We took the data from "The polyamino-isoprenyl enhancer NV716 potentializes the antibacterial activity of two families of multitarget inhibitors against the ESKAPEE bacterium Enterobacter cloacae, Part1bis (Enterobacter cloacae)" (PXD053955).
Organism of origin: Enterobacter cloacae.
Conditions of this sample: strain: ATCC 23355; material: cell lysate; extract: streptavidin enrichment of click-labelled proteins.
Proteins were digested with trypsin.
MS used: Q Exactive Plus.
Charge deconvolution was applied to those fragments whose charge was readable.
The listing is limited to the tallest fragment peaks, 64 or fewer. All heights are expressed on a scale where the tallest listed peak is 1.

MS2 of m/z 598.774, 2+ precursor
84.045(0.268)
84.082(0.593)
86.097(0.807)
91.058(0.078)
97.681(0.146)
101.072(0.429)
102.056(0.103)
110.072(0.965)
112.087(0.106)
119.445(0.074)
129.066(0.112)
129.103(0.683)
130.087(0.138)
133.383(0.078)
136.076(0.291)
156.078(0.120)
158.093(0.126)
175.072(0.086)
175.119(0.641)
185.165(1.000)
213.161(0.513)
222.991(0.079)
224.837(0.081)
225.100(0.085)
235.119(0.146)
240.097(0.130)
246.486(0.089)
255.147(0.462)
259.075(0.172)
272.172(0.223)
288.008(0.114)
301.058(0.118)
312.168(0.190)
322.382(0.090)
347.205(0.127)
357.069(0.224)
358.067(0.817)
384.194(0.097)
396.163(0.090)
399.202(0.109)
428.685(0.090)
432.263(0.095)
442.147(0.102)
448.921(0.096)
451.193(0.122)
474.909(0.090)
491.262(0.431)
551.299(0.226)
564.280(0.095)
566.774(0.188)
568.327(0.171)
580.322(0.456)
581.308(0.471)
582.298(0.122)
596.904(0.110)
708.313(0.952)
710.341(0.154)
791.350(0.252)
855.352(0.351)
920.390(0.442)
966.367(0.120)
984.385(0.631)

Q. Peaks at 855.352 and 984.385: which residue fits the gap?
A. Gap of 129.033 observed, consistent with residue mass 129.043 for glutamate (E).

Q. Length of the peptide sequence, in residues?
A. A total of 11 residues.

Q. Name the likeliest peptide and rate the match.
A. VLEM[Oxidation]GC[Carbamidomethyl]GSATR
ID confidence: 0.99

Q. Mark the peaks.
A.
  185.165 a2
  708.313 y7
  86.097 immonium L/I
  175.119 y1
  984.385 y9
  213.161 b2
  920.390 y9-CH4SO
  491.262 y5
  855.352 y8
  84.045 immonium E-H2O
  791.350 y8-CH4SO
  566.774 precursor-CH4SO^2
  347.205 y3
  158.093 y1-NH3
  966.367 y9-H2O
  112.087 immonium R-NH3
  102.056 immonium E

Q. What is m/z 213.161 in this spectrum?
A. The ion at m/z 213.161 is b2, corresponding to the first 2 residues (VL), charge 1+.